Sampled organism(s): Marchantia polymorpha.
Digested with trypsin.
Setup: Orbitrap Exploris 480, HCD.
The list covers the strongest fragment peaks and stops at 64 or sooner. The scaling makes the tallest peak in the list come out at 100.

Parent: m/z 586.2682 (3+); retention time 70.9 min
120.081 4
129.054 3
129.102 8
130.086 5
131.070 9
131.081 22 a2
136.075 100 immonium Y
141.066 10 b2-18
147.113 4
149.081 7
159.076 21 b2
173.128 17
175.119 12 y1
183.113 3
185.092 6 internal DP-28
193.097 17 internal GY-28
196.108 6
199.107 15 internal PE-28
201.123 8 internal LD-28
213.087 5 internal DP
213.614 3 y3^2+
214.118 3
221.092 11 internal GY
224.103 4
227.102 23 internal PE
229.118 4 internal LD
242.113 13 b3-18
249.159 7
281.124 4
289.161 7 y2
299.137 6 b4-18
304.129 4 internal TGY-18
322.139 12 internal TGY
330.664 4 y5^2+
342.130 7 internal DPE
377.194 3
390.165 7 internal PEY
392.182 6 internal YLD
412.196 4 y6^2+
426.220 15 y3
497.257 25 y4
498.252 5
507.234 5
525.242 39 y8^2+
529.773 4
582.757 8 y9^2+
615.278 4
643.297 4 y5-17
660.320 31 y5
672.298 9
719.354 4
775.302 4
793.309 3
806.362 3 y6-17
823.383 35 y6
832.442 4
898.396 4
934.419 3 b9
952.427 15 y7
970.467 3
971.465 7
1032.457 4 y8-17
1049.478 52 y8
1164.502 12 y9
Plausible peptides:
1. GTTGYLDPEYYAHNR - near certain
PTMs: none
Formula: C78H109N21O26
Calculated monoisotopic mass: 1755.7853 Da
Precursor mass error: -1.4 ppm
Matched intensity: 80%
Bonds covered: 10 of 14
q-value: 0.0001
Order not fixed by the main ion series: G1-T2, T3-L6